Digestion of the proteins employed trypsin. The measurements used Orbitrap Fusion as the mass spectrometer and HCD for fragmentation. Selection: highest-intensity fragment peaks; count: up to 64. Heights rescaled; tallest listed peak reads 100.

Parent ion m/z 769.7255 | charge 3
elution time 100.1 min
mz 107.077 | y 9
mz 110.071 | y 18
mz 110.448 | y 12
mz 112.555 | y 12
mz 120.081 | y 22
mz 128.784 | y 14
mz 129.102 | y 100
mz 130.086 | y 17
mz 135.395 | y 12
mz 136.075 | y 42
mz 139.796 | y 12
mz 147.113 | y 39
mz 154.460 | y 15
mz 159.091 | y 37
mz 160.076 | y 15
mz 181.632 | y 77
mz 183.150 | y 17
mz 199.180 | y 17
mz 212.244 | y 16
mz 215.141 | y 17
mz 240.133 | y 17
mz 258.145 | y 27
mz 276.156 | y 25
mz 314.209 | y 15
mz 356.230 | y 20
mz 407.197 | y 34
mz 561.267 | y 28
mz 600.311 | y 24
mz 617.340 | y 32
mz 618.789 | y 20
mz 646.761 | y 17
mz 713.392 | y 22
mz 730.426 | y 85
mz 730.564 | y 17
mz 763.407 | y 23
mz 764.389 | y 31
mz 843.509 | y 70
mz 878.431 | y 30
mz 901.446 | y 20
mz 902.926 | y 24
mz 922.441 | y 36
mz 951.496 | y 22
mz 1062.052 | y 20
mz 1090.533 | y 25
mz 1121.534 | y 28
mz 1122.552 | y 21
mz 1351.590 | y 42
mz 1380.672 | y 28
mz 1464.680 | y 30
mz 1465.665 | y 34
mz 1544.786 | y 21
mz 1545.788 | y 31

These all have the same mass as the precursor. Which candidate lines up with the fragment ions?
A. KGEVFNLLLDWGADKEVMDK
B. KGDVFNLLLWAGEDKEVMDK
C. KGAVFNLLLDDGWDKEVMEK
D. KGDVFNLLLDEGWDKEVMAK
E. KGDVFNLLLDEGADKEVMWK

C.

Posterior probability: 0.99
Labelled peaks:
147.113: y1
276.156: y2
407.197: y3
763.407: y6
878.431: y7
1121.534: y9
561.267: y9 2+
618.789: y10 2+
1351.590: y11
1464.680: y12
902.926: y15 2+
356.230: b4
617.340: b6
730.426: b7
843.509: b8
1544.786: b14
901.446: b16 2+
129.102: y1-H2O
130.086: y1-NH3
258.145: y2-H2O
240.133: b3-NH3
120.081: b3-H2O 2+
600.311: b6-NH3
713.392: b7-NH3
764.389: b14-NH3 2+
159.091: immonium W
1545.788: b14 isotope